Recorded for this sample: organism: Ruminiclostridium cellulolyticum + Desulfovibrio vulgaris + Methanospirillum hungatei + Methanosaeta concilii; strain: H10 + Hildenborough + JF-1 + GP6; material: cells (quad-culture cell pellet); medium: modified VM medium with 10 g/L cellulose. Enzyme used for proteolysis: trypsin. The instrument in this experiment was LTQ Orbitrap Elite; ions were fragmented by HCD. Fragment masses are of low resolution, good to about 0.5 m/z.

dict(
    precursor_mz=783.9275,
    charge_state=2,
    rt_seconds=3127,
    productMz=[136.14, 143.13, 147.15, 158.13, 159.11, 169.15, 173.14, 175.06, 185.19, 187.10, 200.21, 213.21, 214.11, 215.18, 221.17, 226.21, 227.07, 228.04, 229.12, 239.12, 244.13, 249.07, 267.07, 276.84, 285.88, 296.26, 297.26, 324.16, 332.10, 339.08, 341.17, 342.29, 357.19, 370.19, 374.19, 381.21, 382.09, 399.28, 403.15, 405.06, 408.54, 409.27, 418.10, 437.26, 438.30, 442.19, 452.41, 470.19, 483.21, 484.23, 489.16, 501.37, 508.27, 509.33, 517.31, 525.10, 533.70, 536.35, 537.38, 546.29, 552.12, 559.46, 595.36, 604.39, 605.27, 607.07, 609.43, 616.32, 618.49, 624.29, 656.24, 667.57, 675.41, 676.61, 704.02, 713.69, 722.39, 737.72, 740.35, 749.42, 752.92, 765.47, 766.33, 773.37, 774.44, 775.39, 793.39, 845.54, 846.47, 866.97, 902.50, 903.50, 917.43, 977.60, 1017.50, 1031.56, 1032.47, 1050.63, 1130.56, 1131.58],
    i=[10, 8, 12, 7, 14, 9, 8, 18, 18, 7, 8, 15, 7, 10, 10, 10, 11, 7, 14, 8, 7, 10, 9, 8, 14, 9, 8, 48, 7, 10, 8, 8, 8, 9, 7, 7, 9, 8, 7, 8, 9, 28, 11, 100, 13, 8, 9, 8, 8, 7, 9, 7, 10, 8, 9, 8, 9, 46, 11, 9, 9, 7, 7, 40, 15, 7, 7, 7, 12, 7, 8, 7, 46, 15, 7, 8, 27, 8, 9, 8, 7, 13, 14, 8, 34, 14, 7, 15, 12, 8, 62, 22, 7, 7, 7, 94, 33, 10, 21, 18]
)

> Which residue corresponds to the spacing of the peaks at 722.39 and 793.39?
The distance between the peaks is 71.00, which fits the residue mass of alanine (A), 71.04.

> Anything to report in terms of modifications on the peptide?
Yes, the following: cyclisation to pyroglutamate on the N-terminus.

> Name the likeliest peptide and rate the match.
[Gln->pyro-Glu]-QLVLVEGAVASVQDR, probability 99%

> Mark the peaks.
y1-NH3 at 158.13, y1 at 175.06, a3 at 296.26, b3 at 324.16, a4 at 409.27, y3 at 418.10, b4 at 437.26, b4 isotope at 438.30, a5 at 508.27, y4 at 517.31, b5 at 536.35, b5 isotope at 537.38, y5 at 604.39, y5 isotope at 605.27, y6 at 675.41, y6 isotope at 676.61, b7 at 722.39, a8 at 765.47, y7 at 774.44, y7 isotope at 775.39, b8 at 793.39, y8 at 845.54, y9 at 902.50, y9 isotope at 903.50, y10 at 1031.56, y10 isotope at 1032.47, b11 at 1050.63, y11 at 1130.56, y11 isotope at 1131.58

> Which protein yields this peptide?
Large ribosomal subunit protein uL4 (rplD, Q72CH9, Nitratidesulfovibrio vulgaris), residues 190 to 204.

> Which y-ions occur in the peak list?
y1, y3, y4, y5, y6, y7, y8, y9, y10 and y11.

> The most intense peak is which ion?
The annotation at m/z 437.26 is b4, which stands for the first 4 residues (QLVL), charge 1+.

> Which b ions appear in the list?
b3, b4, b5, b7, b8 and b11.